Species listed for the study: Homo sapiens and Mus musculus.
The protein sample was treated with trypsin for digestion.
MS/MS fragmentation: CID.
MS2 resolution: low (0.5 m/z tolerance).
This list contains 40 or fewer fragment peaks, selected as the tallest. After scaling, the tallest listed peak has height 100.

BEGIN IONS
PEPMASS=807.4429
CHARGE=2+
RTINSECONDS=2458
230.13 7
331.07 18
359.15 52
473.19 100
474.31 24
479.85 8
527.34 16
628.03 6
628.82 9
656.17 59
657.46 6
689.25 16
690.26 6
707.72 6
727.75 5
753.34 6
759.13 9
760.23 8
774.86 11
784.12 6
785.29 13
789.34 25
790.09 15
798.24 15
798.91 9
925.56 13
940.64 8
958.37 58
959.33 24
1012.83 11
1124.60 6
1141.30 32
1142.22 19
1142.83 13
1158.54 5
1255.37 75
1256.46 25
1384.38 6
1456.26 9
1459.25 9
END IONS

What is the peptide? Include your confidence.
(+229.16)-EPAEPTASEPK(+229.16)
Probability: 99%

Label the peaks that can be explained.
a1 = 331.07; b1 = 359.15; y2 = 473.19; y2 iso1 = 474.31; y7(2+) = 479.85; b3 = 527.34; y10(2+) = 628.82; b4 = 656.17; y4 = 689.25; y4 iso1 = 690.26; b5 = 753.34; prec-18(2+) = 798.24; b7 = 925.56; y7-18 = 940.64; y7 = 958.37; y7 iso1 = 959.33; b9 = 1141.30; b9 iso1 = 1142.22; y9 = 1158.54; y10 = 1255.37; y10 iso1 = 1256.46

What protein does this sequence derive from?
PDZ and LIM domain protein 4 (Pdlim4, P70271, Mus musculus), residues 196 to 206.

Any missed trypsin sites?
No.

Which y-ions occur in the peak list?
y2, y4, y7, y9 and y10.